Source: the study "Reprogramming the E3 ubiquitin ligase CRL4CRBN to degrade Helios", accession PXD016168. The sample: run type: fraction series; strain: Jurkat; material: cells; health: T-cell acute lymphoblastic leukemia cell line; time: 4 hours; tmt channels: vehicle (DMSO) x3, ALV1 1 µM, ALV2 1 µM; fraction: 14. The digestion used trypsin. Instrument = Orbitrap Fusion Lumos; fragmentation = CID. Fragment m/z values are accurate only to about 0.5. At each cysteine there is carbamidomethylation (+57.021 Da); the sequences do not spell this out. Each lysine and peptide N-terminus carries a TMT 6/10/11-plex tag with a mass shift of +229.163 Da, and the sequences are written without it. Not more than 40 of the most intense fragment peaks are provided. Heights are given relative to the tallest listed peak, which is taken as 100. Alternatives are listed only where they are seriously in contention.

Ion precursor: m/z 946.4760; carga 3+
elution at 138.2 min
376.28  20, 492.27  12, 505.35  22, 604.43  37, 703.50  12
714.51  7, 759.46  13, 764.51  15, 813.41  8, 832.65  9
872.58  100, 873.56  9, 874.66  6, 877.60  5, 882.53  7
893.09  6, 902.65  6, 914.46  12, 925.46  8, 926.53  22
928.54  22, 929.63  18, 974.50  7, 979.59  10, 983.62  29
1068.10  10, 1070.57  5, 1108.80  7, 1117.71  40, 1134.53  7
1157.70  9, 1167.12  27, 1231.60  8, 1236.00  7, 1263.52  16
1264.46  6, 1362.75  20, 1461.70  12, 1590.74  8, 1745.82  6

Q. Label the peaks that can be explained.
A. 376.28 (y1); 505.35 (y2); 604.43 (y3); 703.50 (y4); 759.46 (b5); 832.65 (y5 or y12-NH3(2+)); 872.58 (b6); 974.50 (y15-H2O(2+)); 979.59 (y6); 983.62 (y15(2+)); 1068.10 (b17(2+)); 1070.57 (b8); 1108.80 (b18-H2O(2+)); 1117.71 (b18(2+)); 1157.70 (b9); 1167.12 (b19(2+) or y19-H2O(2+)); 1745.82 (b14)

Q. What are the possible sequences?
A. EQNSALPTSSQDEELM[+15.9949]EVVEK (very strong)

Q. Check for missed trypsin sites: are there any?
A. The peptide contains none.

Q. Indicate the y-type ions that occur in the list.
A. y1, y2, y3, y4, y6 and y15.

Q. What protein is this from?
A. Serine/arginine repetitive matrix protein 2 (SRRM2, Q9UQ35), residues 1224 to 1244.